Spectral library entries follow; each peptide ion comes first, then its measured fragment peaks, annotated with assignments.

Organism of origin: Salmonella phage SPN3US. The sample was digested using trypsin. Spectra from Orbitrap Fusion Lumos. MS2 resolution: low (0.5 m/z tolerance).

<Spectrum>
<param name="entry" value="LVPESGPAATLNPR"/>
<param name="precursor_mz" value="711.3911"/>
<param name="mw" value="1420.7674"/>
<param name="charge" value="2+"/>
<m_z>120.19 129.20 136.10 137.11 175.18 185.25 199.18 227.21 235.19 272.20 303.23 314.25 339.25 384.24 404.28 420.30 452.33 475.29 586.32 596.35 600.40 603.36 604.37 605.38 671.39 674.38 675.38 693.42 694.36 702.52 839.51 896.52 983.53 984.51 1014.54 1015.54 1085.52 1086.53 1112.59 1209.61</m_z>
<relInt>30 13 100 15 21 27 35 50 11 17 12 24 32 13 17 15 23 20 15 24 24 20 16 74 21 29 24 18 12 13 33 31 71 11 15 29 12 43 12 20</relInt>
<ann>"" "" "" "" "y1" "a2" "" "" "" "y2" "" "" "" "" "" "y8(2+)" "" "" "" "y12-H2O(2+)" "y5" "" "" "y12(2+)" "y6" "" "" "" "" "precursor-H2O(2+)" "y8" "y9" "y10" "y10+i" "" "" "" "" "y11" "y12"</ann>
</Spectrum>
Est. probability: 99%

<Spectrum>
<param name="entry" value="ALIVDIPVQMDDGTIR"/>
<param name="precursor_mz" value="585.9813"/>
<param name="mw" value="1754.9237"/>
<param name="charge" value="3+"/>
<m_z>104.31 157.28 163.30 169.28 175.29 185.32 197.30 201.28 203.32 213.34 215.27 298.35 300.33 325.32 326.31 328.30 361.99 397.42 399.42 413.45 441.41 446.41 459.41 494.42 512.41 526.45 538.40 557.70 561.41 566.45 625.48 658.50 676.45 807.41 917.51 918.44 935.49 1034.56 1072.60 1131.57</m_z>
<relInt>12 71 15 34 19 67 23 17 14 14 17 34 12 36 14 58 12 12 13 28 18 58 39 12 51 18 12 12 54 57 41 21 71 100 14 29 71 15 12 48</relInt>
<ann>"imm M" "a2" "" "" "y1" "b2" "" "" "" "" "" "b3" "" "" "" "" "b7(2+)" "b4" "" "" "" "y4" "" "b5-H2O" "b5" "" "" "" "y5" "y10(2+)" "b6" "y6-H2O" "y6" "y7" "y8-H2O" "" "y8" "y9" "" "y10"</ann>
</Spectrum>
Est. probability: 99%

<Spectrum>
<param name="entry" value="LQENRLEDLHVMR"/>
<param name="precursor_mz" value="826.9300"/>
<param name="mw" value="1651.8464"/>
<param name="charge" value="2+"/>
<m_z>110.13 129.13 147.16 175.18 227.17 242.17 317.27 322.24 340.24 388.28 439.33 542.34 553.95 567.35 589.46 610.75 624.85 633.11 641.87 655.44 656.50 674.43 697.52 740.15 763.46 766.48 770.46 794.98 797.57 805.39 809.49 817.72 818.43 819.21 883.42 960.64 998.55 999.51 1012.49 1111.60</m_z>
<relInt>33 28 19 67 25 13 12 17 33 18 17 15 11 12 11 21 20 12 41 100 13 17 15 13 13 21 19 34 22 19 35 19 51 12 16 13 84 11 11 21</relInt>
<ann>"imm H" "" "" "y1" "" "b2" "" "" "" "y3-NH3" "" "y4" "" "" "" "" "b10(2+)" "" "y10(2+)" "y5" "y5+i" "b11(2+)" "y11-H2O(2+)" "b12(2+)" "" "" "y6" "" "" "" "" "" "" "" "b7" "" "b8" "b8+i" "y8" "b9"</ann>
</Spectrum>
Est. probability: 99%